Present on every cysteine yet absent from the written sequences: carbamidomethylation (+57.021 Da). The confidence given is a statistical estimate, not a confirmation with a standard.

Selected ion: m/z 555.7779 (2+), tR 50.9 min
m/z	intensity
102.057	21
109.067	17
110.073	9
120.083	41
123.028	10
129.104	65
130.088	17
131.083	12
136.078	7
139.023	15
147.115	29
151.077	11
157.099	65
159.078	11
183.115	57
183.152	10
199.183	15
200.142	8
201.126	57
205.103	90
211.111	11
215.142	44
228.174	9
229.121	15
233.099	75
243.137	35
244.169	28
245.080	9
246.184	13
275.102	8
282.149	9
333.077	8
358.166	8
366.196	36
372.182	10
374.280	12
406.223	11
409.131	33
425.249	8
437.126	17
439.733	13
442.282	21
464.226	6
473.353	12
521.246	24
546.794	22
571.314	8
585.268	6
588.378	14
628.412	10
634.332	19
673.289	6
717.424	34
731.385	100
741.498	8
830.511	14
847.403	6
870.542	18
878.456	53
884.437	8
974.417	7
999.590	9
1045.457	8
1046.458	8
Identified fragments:
| m/z | ion |
|---|---|
| 147.115 | y1 |
| 464.226 | y4 |
| 521.246 | y5 |
| 634.332 | y6 |
| 731.385 | y7 |
| 366.196 | y7++ |
| 878.456 | y8 |
| 439.733 | y8++ |
| 233.099 | b2 |
| 129.104 | y1-H2O |
| 130.088 | y1-NH3 |
| 205.103 | a2 |
| 102.057 | imm E |
| 120.083 | imm F |
Rank 1: TMFPLGGMEK [high, 99%]
Mods: none
Calculated monoisotopic mass: 1109.5249 Da
Precursor error: +14.7 ppm
Explained intensity: 42%
Cleavages seen: 6 of 9
Precursor neutral mass: 1109.541 Da
Order not fixed by the main ion series: T1-M2, G7-E9

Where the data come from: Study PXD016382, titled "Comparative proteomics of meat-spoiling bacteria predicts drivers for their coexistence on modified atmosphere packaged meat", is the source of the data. The sample: material: bacterial cells; medium: meat simulation medium; time: exponential growth phase. Digestion of the proteins employed trypsin. Tandem mass spectra were obtained on Q Exactive HF-X by means of HCD fragmentation.